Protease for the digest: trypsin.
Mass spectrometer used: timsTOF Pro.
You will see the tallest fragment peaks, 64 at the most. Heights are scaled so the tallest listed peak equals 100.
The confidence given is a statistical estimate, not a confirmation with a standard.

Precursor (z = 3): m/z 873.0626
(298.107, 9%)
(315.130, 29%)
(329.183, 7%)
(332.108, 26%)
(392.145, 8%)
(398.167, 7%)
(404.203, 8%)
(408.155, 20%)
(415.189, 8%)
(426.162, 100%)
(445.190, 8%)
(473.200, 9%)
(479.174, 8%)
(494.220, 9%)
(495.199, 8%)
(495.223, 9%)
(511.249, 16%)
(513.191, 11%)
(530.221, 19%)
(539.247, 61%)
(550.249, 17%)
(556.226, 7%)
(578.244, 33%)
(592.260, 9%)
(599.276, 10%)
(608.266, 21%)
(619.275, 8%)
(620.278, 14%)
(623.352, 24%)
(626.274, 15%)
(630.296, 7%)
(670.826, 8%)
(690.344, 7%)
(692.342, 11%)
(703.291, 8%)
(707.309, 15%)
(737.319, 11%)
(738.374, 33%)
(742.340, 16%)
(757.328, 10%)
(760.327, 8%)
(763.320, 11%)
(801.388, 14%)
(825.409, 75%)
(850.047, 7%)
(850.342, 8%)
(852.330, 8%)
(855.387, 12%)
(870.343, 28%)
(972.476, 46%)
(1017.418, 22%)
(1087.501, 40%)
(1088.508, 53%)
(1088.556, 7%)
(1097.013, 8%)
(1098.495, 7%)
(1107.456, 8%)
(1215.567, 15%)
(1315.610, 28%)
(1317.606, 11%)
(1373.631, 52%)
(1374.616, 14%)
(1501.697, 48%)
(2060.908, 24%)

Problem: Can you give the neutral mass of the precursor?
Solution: The calculation (m/z − 1.00728) × 3 returns 2616.166 Da.

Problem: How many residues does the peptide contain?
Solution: 23 residues long.

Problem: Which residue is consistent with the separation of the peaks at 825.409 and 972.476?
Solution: Here the gap is 147.067, a match for phenylalanine (F) with its residue mass of 147.068.

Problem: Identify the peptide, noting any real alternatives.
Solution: (pyro)-QDAQLSEDFVQGTQDFSDTSFIR (prob. 99%)

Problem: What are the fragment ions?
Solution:
426.162 → b4
825.409 → y7
539.247 → b5
1088.508 → y9 iso1
1373.631 → y12
1501.697 → y13
972.476 → y8
1087.501 → y9
738.374 → y6
315.130 → internal DAQ
870.343 → b8
332.108 → internal SED
623.352 → y5
2060.908 → y18-H2O
1017.418 → b9
608.266 → b6-H2O
408.155 → b4-H2O
511.249 → a5
742.340 → y13-H2O²⁺
626.274 → b6
1215.567 → y10
737.319 → b7-H2O
599.276 → y10-H2O²⁺
298.107 → b3
404.203 → y7-H2O²⁺
392.145 → internal EDF
479.174 → internal SEDF
445.190 → internal LSED
852.330 → b8-H2O
398.167 → a4
329.183 → internal QLS

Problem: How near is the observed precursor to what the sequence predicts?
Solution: m/z (calc) = 873.0611; error = +1.7 ppm.

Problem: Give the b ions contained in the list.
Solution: b3, b4, b5, b6, b8 and b9.

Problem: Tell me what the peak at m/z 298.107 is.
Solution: Ion: b3. m/z: 298.107. Corresponds to the first 3 residues (QDA), charge 1+.